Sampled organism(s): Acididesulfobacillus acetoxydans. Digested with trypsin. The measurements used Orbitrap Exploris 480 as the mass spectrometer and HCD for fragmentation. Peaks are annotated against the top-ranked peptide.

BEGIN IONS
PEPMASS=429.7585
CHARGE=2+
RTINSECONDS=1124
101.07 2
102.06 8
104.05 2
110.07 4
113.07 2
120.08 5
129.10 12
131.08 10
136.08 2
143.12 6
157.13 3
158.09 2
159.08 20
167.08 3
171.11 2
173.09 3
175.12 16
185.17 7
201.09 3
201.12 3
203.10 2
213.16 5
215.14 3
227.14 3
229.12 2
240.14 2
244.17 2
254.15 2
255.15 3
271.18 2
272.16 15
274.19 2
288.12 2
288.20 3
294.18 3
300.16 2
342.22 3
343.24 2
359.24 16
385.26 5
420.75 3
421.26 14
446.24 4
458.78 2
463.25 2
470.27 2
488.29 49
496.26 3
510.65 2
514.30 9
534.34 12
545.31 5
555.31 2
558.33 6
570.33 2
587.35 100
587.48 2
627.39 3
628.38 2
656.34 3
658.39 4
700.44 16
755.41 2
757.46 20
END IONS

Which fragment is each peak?
y1+ = 175.12 | y2+ = 288.20 | y3+ = 359.24 | y4+ = 488.29 | y5+ = 587.35 | y5++ = 294.18 | y6+ = 700.44 | y7+ = 757.46 | b2+ = 159.08 | b3+ = 272.16 | y1-NH3+ = 158.09 | y2-NH3+ = 271.18 | y3-NH3+ = 342.22 | y4-H2O+ = 470.27 | y5-NH3+ = 570.33 | b3-H2O+ = 254.15 | a2+ = 131.08 | a3+ = 244.17 | prec-H2O++ = 420.75 | int. GI-CO = 143.12 | int. GI = 171.11 | int. EA-CO = 173.09 | int. IV-CO = 185.17 | int. EA = 201.09 | int. VE-CO = 201.12 | int. IV = 213.16 | int. VE = 229.12 | int. VEA = 300.16 | imm E = 102.06

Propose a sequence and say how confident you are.
TGIVEALR
P(correct): 0.99

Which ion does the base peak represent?
The annotation at m/z 587.35 is y5+, which stands for the last 5 residues (VEALR), charge 1+.

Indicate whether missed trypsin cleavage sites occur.
None present.